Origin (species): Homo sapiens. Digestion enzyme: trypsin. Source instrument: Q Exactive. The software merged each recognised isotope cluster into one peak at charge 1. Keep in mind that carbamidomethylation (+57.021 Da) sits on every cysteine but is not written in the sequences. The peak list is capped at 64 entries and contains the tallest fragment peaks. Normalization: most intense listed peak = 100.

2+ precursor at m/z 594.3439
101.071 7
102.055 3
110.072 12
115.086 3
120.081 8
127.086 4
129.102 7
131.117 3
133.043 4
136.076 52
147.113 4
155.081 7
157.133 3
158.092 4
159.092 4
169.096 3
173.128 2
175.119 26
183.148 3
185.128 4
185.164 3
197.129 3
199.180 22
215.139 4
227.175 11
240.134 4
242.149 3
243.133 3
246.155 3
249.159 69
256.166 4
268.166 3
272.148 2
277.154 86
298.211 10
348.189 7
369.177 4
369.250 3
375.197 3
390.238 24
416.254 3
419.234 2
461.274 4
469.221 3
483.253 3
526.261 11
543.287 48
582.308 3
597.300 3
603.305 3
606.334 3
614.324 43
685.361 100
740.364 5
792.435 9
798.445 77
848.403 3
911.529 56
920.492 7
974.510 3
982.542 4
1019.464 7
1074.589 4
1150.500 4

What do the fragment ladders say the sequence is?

At charge 2+, a precursor m/z of 594.3439 gives a neutral mass of 1186.673 Da.

The y series goes from the C-terminus, and its starting value is water plus a proton (19.018):
y1 175.119: +156.101 = R
y3 375.197: +200.078 = a gap, perhaps A + E
y5 543.287: +168.090 = a gap, perhaps A + P
y6 614.324: +71.037 = A
y7 685.361: +71.037 = A
y8 798.445: +113.084 = L/I
y9 911.529: +113.084 = L/I
y10 1074.589: +163.060 = Y
Last y -> MH+ (whole peptide): 113.09 = L/I

With a proton (1.007) as the starting point, the b ladder from the N-terminus reads:
b2 277.154: +276.147 = a gap, perhaps L/I + Y
b3 390.238: +113.084 = L/I

Result: LYLLAA{168.090}{200.078}R, incomplete where a mass is shown. Leu and Ile weigh the same, so both are written L.

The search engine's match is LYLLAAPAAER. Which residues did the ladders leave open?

PA weighs 168.090, for the gap of 168.090.
AE weighs 200.080, for the gap of 200.078.
The whole peptide comes to 1186.671 Da, against 1186.673 measured.

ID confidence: 0.99
Peaks accounted for:
102.055: imm. E
136.076: imm. Y
157.133: LA-CO internal
158.092: y(1)-NH3
169.096: AP internal
175.119: y(1)
185.128: LA internal
199.180: LL-CO internal
227.175: LL internal
240.134: AAP internal
249.159: a(2)
256.166: LAA internal
272.148: y(5)²⁺
277.154: b(2)
298.211: LLA internal
369.177: PAAE internal
369.250: LLAA internal
375.197: y(3)
390.238: b(3)
461.274: YLLA internal
526.261: y(5)-NH3
543.287: y(5)
597.300: y(6)-NH3
614.324: y(6)
685.361: y(7)
798.445: y(8)
911.529: y(9)
1074.589: y(10)